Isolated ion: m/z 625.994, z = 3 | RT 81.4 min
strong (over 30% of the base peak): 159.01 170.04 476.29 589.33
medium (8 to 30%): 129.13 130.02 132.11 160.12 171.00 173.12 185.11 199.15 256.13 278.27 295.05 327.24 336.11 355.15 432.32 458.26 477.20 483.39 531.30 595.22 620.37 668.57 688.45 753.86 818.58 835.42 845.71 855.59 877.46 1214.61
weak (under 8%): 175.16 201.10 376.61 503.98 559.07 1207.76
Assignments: 278.27: y2; 476.29: y4; 589.33: y5; 688.45: y6; 835.42: y7; 1207.76: y11; 668.57: y12++; 753.86: y14++; 845.71: y16++; 129.13: y1-H2O; 458.26: y4-H2O; 256.13: a2; 595.22: b11++ or y11-H2O++; 620.37: prec-H2O+++; 159.01: immonium W; 477.20: y4 iso1
Candidate: WPSGIKDGAEFVIPTMK
Match probability: 0.99
Modifications: none; Bonds covered: 9 of 16; Taxon: Mycolicibacterium smegmatis; Stretches of unproven order: P2-S3, G4-I5, D7-E10, P14-T15, M16-K17

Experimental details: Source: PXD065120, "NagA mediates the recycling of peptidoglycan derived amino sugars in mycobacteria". Sample species: Mycolicibacterium smegmatis. Proteolysis was carried out with trypsin. Spectra were acquired on Orbitrap Fusion. Fragment tolerance: 0.5 m/z.